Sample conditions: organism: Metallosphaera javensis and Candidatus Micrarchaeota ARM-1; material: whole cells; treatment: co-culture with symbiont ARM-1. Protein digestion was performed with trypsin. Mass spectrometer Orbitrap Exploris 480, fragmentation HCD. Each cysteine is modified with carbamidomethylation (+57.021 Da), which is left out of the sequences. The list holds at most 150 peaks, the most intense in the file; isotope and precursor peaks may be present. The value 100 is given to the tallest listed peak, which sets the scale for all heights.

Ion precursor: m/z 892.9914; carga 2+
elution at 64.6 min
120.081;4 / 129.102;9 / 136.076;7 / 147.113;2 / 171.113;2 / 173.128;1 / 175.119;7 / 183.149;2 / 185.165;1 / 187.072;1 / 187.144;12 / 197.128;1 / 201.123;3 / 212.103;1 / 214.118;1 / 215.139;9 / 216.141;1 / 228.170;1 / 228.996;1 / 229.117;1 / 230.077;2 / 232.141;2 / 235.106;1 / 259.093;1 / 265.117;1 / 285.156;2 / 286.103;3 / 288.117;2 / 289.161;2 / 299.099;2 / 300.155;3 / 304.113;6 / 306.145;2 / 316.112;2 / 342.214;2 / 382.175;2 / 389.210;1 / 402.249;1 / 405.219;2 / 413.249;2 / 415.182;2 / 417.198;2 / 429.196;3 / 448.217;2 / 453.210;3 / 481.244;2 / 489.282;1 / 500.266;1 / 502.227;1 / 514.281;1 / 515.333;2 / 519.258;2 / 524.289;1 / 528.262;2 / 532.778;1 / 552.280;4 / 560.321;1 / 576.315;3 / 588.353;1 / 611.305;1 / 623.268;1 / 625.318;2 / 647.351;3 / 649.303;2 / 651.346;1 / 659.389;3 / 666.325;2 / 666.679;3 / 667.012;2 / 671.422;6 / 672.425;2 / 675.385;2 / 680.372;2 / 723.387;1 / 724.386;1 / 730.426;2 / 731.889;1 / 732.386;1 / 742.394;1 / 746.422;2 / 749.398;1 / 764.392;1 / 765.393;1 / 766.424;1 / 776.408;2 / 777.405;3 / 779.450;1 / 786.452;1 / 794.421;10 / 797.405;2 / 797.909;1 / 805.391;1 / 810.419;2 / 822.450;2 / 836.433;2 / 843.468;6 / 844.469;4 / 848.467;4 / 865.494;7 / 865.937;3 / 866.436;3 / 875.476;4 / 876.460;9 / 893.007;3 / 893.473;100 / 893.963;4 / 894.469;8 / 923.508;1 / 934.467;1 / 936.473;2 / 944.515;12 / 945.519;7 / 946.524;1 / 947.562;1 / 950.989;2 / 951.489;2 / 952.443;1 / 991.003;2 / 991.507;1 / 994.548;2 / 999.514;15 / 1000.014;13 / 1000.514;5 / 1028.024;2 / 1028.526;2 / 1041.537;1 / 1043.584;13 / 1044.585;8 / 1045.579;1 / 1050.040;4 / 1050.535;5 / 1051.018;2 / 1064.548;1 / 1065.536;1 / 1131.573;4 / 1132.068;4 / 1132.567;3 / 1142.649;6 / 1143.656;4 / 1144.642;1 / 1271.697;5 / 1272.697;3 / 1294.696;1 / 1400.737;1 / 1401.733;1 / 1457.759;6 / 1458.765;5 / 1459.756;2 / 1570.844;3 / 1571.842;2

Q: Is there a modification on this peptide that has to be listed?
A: No, none.

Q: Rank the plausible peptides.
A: TILGEEVVTGDGVLLNR, secure

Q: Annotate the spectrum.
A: y1 = 175.12 | y2 = 289.16 | y3 = 402.25 | y4 = 515.33 | y6 = 671.42 | y7 = 786.45 | y8 = 843.47 | y9 = 944.52 | y10 = 1043.58 | y11 = 1142.65 | y12 = 1271.70 | y13 = 1400.74 | y14 = 1457.76 | y15 = 1570.84 | b2 = 215.14 | b7 = 742.39 | y15-NH3++ = 777.41 | b2-H2O = 197.13 | b6-H2O = 625.32 | a2 = 187.14 | int GDG = 230.08 | int LGE = 300.16 | int GEE = 316.11 | int GEEV = 415.18 | int LGEE = 429.20 | b2 M+1 = 216.14 | y6 M+1 = 672.43 | y8 M+1 = 844.47 | y9 M+1 = 945.52 | y9 M+2 = 946.52 | y10 M+1 = 1044.59 | y10 M+2 = 1045.58 | y11 M+1 = 1143.66 | y12 M+1 = 1272.70 | y13 M+1 = 1401.73 | y14 M+1 = 1458.77 | y14 M+2 = 1459.76 | y15 M+1 = 1571.84

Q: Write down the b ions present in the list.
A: b2 and b7.

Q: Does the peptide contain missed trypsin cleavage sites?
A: No missed sites.

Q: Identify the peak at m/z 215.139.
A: m/z 215.139, ion b2, the first 2 residues (TI), charge 1+.

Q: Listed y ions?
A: y1, y2, y3, y4, y6, y7, y8, y9, y10, y11, y12, y13, y14 and y15.